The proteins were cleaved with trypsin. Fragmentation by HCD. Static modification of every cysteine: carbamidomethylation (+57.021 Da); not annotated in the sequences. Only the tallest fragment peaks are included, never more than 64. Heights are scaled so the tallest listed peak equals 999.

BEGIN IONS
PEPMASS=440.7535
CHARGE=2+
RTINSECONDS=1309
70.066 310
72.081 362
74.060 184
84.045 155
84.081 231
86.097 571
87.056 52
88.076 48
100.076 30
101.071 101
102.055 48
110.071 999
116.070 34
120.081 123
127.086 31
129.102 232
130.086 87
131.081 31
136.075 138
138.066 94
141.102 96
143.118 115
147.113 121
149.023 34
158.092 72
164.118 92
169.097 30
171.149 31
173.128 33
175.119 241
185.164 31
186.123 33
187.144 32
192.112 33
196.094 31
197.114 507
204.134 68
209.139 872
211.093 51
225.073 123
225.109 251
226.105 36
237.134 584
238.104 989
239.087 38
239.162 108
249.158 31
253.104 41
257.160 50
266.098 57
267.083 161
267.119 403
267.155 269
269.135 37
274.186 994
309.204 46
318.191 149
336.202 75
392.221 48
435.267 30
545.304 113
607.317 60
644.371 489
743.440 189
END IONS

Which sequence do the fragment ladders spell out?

Neutral mass 879.492 Da (precursor m/z 440.7535, 2+).

y series, reading in from the C-terminus, initial value water plus a proton (19.018):
y1 175.119: +156.101 = R
y2 274.186: +99.067 = V
y(n) 545.304: +271.118 = a gap that fits D + R (order open)
y(n) 644.371: +99.067 = V
y(n) 743.440: +99.069 = V
Beyond the last y ion, up to the whole peptide (MH+): 137.06 = H

With a proton (1.007) as the starting point, the b ladder from the N-terminus reads:
b2 237.134: +236.127 = a gap that fits H + V (order open)
b3 336.202: +99.068 = V
b4 435.267: +99.065 = V
b6 607.317: +172.050 = a gap that fits D + G (order open)
Subtracting water and the last b ion from MH+: 255.17 = a gap that fits R + V (order open)

Putting the steps together: HVVV(172.050 Da)VR. This is not a full sequence.

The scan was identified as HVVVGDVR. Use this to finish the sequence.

GD weighs 172.048, for the gap of 172.050.
The peptide's calculated mass is 879.493 Da.

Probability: 0.99
Matched peaks: 72.081 [immonium V], 110.071 [immonium H], 158.092 [y1-NH3], 175.119 [y1], 209.139 [a2], 237.134 [b2], 257.160 [y2-NH3], 274.186 [y2], 318.191 [b3-H2O], 336.202 [b3], 435.267 [b4], 545.304 [y5], 607.317 [b6], 644.371 [y6], 743.440 [y7]